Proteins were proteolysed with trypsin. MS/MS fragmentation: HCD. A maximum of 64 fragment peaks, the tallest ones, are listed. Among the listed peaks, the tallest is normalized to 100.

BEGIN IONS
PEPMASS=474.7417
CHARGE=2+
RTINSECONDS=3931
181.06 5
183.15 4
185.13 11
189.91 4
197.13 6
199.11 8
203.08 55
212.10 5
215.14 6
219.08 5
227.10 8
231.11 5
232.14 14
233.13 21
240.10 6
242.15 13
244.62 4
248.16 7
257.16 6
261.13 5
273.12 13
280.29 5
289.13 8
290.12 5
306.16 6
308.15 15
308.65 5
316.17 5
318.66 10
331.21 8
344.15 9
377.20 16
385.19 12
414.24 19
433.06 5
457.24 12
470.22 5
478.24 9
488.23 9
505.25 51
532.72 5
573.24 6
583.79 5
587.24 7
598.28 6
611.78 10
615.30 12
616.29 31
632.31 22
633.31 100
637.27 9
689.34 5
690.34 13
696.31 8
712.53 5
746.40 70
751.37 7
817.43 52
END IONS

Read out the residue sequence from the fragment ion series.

In neutral form, the 2+ precursor at m/z 474.7417 has a mass of 947.469 Da.

y ions, from the C-terminus, starting at water plus a proton (19.018):
y2 306.16: +287.14 = possibly M + R, or T + W
y3 377.20: +71.04 = A
y4 505.25: +128.05 = Q
y5 633.31: +128.06 = Q
y6 746.40: +113.09 = L/I
y7 817.43: +71.03 = A
Step from the final y ion to the whole peptide (MH+): 131.05 = M

The b ladder begins at 1.007 (a proton) and is read from the N-terminus:
b2 203.08: +202.07 = possibly A + M, or C + V, or D + S
b3 316.17: +113.09 = L/I

Sequence with mass gaps: MALQQA[287.14]. L stands for leucine or isoleucine, which have the same mass.

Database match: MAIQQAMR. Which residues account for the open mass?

MR accounts for the 287.14 gap (calc. 287.142).
Whole peptide: calculated 947.468 Da, measured 947.469.

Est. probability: 0.99
Interpreted peaks: 185.13 (internal-AI) | 203.08 (b2) | 242.15 (internal-IQ) | 244.62 (y4-NH3^2+) | 289.13 (y2-NH3) | 306.16 (y2) | 308.65 (y5-NH3^2+) | 316.17 (b3) | 377.20 (y3) | 488.23 (y4-NH3) | 505.25 (y4) | 616.29 (y5-NH3) | 633.31 (y5) | 746.40 (y6) | 817.43 (y7)